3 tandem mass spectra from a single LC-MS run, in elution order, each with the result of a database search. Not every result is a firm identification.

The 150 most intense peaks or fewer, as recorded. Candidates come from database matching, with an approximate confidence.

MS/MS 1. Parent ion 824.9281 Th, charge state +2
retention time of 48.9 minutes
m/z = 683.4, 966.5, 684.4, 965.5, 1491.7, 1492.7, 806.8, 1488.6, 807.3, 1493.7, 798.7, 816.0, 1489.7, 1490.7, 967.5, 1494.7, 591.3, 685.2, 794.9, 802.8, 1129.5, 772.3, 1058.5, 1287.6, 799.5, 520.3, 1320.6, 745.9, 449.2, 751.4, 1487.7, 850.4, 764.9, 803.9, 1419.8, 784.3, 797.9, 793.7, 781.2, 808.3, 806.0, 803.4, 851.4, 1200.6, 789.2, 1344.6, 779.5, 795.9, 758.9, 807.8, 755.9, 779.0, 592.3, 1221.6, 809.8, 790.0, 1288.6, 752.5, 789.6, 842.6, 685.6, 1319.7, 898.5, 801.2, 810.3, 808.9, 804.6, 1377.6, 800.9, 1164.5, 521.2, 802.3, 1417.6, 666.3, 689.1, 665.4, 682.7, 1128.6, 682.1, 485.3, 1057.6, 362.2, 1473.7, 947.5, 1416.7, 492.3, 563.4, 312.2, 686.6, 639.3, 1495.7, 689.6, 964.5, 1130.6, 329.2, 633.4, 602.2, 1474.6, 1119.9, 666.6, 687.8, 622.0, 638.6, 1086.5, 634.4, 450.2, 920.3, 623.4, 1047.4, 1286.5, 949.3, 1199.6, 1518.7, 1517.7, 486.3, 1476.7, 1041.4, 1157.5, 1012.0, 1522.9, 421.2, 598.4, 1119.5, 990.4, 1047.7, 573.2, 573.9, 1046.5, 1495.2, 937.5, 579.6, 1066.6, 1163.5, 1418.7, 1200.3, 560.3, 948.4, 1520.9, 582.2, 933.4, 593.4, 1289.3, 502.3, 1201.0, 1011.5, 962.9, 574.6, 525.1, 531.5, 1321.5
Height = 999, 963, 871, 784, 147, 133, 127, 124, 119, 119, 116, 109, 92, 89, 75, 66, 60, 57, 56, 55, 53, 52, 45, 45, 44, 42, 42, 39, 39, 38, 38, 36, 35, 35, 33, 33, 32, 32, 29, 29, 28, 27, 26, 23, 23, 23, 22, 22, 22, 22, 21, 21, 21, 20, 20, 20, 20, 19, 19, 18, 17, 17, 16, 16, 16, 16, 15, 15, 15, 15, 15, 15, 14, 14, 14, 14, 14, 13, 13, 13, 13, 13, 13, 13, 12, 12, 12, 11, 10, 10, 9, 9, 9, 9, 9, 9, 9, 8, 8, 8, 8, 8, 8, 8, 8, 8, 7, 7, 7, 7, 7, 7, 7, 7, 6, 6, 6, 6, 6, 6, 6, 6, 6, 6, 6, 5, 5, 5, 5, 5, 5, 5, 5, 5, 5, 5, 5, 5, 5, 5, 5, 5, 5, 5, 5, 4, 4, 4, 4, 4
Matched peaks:
- 683.4: y7
- 798.7: y8
- 449.2: b2
- 520.3: b3
- 591.3: b4
- 751.4: b5
- 850.4: b6
- 965.5: b7
- 450.2: b2 iso1
- 521.2: b3 iso1
- 592.3: b4 iso1
- 752.5: b5 iso1
Candidate peptides:
* [TMTpro]-GSAAC[Carbamidomethyl]VDPTGVGPR at M+1 [very strong, 99%]
Elemental formula: C62[13C]7H115N19[15N]2O23S; Share of listed intensity explained: 30%

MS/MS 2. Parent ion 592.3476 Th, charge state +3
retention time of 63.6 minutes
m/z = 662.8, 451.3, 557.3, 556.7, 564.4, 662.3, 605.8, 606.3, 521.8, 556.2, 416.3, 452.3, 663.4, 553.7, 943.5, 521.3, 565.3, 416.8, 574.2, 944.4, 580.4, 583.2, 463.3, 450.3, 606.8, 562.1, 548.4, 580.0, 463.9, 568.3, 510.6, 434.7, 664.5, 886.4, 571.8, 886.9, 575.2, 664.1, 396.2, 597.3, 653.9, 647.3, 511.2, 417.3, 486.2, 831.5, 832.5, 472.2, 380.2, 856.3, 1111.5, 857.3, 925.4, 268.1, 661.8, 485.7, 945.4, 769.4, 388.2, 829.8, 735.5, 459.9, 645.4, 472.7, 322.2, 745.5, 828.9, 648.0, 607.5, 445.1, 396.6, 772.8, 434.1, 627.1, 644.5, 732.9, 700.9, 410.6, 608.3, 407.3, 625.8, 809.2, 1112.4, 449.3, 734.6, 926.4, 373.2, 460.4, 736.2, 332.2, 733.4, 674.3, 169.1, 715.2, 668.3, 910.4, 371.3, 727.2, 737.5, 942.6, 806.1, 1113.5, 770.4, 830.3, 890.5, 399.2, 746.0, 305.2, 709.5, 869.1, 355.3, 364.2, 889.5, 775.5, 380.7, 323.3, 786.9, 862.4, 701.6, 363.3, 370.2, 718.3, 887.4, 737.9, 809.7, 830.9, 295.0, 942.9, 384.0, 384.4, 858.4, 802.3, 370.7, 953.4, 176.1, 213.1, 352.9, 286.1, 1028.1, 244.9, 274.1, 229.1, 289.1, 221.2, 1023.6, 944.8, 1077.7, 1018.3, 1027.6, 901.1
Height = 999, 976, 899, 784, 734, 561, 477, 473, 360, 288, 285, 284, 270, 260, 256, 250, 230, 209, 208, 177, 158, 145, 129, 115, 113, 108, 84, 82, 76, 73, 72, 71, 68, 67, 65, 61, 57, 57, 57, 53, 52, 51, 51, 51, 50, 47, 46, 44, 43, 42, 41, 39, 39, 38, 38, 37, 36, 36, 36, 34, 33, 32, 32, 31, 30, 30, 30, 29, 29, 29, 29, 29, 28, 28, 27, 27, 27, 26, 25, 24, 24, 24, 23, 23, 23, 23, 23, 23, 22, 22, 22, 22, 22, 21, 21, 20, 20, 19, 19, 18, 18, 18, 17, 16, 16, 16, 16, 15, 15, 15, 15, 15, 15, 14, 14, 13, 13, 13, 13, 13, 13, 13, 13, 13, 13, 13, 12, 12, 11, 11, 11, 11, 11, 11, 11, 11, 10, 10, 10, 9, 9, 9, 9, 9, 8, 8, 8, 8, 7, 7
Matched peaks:
- 451.3: y1
- 564.4: y2
- 734.6: y4
- 831.5: y5
- 416.3: y5(2+)
- 459.9: y6(2+)
- 553.7: y8(2+)
- 597.3: b2
- 668.3: b3
- 769.4: b4
- 856.3: b5
- 943.5: b6
- 521.3: b7(2+)
- 1111.5: b8
- 556.7: b8(2+)
- 605.8: b9(2+)
- 662.8: b10(2+)
- 463.3: b6-H2O(2+)
- 580.4: y9-H2O(2+) or b2-NH3
- 452.3: y1 iso1
- 565.3: y2 iso1
- 770.4: b4 iso1
- 944.4: b6 iso1
- 1112.4: b8 iso1
Candidate peptides:
* [TMTpro]-YEATSSPAVLK[TMTpro] at M+1 [very strong, 99%]
Elemental formula: C68[13C]14H134N14[15N]4O24; Share of listed intensity explained: 48%

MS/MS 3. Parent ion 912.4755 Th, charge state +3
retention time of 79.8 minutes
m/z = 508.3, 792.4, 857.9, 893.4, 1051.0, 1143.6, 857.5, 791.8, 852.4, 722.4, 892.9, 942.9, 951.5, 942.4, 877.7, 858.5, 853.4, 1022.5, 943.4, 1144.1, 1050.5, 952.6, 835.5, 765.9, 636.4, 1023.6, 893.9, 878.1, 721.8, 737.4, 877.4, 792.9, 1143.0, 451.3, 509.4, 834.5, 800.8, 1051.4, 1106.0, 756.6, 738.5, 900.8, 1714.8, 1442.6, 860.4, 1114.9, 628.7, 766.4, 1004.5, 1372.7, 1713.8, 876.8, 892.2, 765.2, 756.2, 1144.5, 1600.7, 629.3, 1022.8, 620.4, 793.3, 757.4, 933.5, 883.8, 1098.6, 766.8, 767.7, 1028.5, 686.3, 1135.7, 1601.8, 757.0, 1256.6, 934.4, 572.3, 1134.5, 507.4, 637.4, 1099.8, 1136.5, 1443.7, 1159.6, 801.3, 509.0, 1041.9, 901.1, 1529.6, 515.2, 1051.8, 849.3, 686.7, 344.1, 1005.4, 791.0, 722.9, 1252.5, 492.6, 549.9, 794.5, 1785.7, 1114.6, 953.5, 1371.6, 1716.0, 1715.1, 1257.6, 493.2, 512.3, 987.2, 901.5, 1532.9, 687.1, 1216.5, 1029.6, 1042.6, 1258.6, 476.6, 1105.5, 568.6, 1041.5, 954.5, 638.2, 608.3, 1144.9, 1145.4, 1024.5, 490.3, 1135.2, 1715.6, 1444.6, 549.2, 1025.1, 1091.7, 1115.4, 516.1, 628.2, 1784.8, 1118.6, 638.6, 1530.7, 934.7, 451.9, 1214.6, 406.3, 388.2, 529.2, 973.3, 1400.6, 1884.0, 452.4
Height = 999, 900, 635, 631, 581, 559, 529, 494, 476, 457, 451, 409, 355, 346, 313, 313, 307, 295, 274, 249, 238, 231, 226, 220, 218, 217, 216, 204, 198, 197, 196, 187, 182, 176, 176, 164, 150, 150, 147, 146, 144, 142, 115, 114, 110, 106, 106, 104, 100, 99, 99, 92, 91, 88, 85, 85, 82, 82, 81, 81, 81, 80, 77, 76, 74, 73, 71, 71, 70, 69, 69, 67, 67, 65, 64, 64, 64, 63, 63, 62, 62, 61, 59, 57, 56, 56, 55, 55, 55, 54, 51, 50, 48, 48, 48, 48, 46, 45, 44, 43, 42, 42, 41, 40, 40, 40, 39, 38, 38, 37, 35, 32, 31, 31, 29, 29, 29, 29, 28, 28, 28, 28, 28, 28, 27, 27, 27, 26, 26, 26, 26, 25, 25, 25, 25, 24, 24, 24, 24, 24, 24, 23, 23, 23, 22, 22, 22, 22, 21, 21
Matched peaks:
- 451.3: y1
- 508.3: y2
- 636.4: y3
- 737.4: y4
- 852.4: y5
- 951.5: y6
- 1022.5: y7
- 1135.7: y8
- 406.3: b1
- 507.4: b2
- 608.3: b3
- 766.4: b5
- 1028.5: b7
- 1143.6: b8
- 1256.6: b9
- 1371.6: b10
- 1442.6: b11
- 721.8: b11(2+)
- 765.9: b12(2+)
- 1600.7: b13
- 800.8: b13(2+)
- 1713.8: b14
- 857.9: b14(2+)
- 1784.8: b15
- 893.4: b15(2+)
- 1884.0: b16
- 942.9: b16(2+)
- 1051.0: b18(2+)
- 1143.0: b20(2+)
- 834.5: y5-H2O
- 835.5: y5-NH3
- 1004.5: y7-H2O
- 756.6: b12-H2O(2+)
- 791.8: b13-H2O(2+)
- 1114.9: y19(2+) or b19(2+)
- 853.4: y5 iso1
- 952.6: y6 iso1
- 1005.4: y7-H2O iso1
- 1029.6: b7 iso1
- 1257.6: b9 iso1
- 1443.7: b11 iso1
- 1601.8: b13 iso1
- 1714.8: b14 iso1
Candidate peptides:
* [TMTpro]-TTTGTDFDLDASAIAVN[Deamidated]TQGK[TMTpro] [moderate, 80%]
* [TMTpro]-TTTGTDFDLDASAIAVNTQ[Deamidated]GK[TMTpro] [very weak, 15%]
The peaks do not settle the modification site.

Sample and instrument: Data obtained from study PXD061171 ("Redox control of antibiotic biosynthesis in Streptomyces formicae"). The biological material was derived from Streptomyces formicae. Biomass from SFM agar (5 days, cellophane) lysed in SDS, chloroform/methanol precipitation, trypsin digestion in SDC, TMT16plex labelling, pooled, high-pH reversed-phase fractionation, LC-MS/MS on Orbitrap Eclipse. Experimental condition: material: whole-cell biomass; medium: SFM agar; time: 5 days growth. Digestion enzyme: trypsin. The fragmentation method was CID, and the measurements were made on Orbitrap Eclipse. The fragment scans are low resolution (about ±0.5 m/z).